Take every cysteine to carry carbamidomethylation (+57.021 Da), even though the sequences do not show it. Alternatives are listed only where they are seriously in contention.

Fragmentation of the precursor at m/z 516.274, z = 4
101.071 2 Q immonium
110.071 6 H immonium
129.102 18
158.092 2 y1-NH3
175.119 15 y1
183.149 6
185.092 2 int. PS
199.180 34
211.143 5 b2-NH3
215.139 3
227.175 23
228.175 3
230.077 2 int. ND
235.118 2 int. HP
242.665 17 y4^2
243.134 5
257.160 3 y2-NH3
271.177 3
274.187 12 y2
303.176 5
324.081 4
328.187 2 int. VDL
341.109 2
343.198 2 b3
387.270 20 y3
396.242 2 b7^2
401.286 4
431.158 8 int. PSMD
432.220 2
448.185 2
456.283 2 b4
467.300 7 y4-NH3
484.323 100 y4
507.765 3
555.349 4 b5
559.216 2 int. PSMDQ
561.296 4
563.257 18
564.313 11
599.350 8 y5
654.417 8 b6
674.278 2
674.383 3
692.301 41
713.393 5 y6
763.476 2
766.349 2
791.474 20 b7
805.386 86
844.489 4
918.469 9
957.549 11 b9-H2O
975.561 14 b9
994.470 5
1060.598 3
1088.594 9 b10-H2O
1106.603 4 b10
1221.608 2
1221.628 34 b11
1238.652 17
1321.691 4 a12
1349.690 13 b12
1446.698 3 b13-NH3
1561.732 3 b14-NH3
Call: KVDLVVHPSMDQNDPLVR - 0.99
Modifications: none | Calculated monoisotopic mass: 2061.0677 Da | Cleavages seen: 14 of 17 | Order not shown by the fragments: K1-D3, P8-S9

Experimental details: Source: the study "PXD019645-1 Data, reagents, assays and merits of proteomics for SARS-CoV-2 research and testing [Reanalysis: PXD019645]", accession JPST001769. Protein digestion was performed with trypsin. Instrument = Orbitrap Fusion Lumos.